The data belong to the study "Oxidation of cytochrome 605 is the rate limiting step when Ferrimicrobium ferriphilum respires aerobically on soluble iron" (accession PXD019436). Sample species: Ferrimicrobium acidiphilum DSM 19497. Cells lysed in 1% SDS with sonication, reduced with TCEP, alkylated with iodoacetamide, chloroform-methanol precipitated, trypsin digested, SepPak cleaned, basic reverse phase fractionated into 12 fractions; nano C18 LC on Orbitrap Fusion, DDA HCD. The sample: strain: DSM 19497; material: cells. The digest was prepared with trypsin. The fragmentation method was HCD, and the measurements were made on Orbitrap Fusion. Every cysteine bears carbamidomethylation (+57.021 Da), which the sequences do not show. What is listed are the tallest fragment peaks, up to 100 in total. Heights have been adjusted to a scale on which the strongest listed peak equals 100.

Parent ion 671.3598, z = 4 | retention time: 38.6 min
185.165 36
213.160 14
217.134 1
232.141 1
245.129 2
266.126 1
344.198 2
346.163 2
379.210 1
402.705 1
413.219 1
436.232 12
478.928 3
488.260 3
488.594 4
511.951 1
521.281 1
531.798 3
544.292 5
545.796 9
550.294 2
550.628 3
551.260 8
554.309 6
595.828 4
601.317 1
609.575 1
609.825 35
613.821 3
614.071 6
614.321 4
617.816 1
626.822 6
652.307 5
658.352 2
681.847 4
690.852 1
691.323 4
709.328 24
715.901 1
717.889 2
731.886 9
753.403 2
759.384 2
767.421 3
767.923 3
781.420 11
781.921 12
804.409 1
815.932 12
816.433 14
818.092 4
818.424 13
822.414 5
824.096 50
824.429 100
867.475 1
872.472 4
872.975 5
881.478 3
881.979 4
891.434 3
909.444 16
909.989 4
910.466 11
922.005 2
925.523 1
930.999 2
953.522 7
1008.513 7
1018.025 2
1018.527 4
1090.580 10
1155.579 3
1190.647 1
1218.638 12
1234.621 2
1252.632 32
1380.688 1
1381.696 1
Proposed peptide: LVPDQIRPFVHQPFVSLGTDGFGR [99%]
Mass error: +0.9 ppm
Bond coverage: 15 of 23
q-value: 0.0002
Protein: Pyruvate dehydrogenase E1 component (aceE, A0A0D8FY29)
Observed mass: 2681.410 Da
Annotated peaks: y2 232.141, y3 379.210, y4 436.232, y5 551.260, y6 652.307, y7 709.328, y8 822.414, y9 909.444, y10 1008.513, y11 1155.579, y12 1252.632, y12 2+ 626.822, y13 1380.688, y13 2+ 690.852, y14 2+ 759.384, y20 3+ 753.403, y22 3+ 824.096, b2 213.160, b12 2+ 715.901, y7-H2O 691.323, y7-H2O 2+ 346.163, y8-H2O 804.409, y8-H2O 2+ 402.705, y9-H2O 891.434, y12-H2O 1234.621, y12-H2O 2+ 617.816, y13-H2O 2+ 681.847, b16-H2O 2+ 922.005, a2 185.165, internal-PF-CO 217.134, internal-PF 245.129, internal-HQ 266.126, internal-PFV 344.198, y22 3+ 13C 824.429, y13 13C 1381.696